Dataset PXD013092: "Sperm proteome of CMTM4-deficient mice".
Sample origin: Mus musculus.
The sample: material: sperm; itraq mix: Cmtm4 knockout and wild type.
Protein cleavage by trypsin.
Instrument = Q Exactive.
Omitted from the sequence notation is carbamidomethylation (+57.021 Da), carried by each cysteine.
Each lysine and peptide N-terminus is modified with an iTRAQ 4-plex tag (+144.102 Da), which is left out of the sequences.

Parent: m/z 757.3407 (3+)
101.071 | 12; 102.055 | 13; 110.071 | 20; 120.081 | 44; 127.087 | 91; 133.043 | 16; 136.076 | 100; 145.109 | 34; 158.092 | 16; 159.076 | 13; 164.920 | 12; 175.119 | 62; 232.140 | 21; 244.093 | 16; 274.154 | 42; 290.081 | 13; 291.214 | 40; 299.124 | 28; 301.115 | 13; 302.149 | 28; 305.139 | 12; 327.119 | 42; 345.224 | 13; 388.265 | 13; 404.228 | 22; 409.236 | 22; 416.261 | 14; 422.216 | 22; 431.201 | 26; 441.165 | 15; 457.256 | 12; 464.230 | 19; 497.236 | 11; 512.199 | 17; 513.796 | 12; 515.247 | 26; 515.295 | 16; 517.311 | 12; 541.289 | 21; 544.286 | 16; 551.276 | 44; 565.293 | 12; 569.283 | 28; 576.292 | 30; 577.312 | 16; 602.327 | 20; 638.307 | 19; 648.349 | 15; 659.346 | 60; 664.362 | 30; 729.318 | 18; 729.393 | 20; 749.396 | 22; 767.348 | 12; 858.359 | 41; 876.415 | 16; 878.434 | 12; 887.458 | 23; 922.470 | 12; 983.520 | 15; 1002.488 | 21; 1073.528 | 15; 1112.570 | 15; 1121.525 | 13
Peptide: GYGFCEYQDQETALSAMR, probability 0.99
Modified residues: only the fixed ones | Molecular formula: C94[13C]3H144N25[15N]O33S2 | Monoisotopic mass: 2268.9902 Da | Intensity explained: 37% | Cleavages seen: 11 of 17 | Neutral mass: 2269.000 Da | Residues whose order the peaks leave open: G1-G3, Y7-Q8, D9-Q10, S15-M17
Fragment assignments: Q immonium at 101.071 | E immonium at 102.055 | F immonium at 120.081 | C(cam) immonium at 133.043 | Y immonium at 136.076 | whole tag at 145.109 | y(1)-NH3+ at 158.092 | y(1)+ at 175.119 | b(3)+ at 422.216 | y(4)+ at 464.230 | a(4)+ at 541.289 | b(4)-H2O+ at 551.276 | b(4)+ at 569.283 | y(5)+ at 577.312 | y(6)+ at 648.349 | b(5)+ at 729.318 | y(7)+ at 749.396 | b(6)+ at 858.359 | y(8)+ at 878.434 | y(10)+ at 1121.525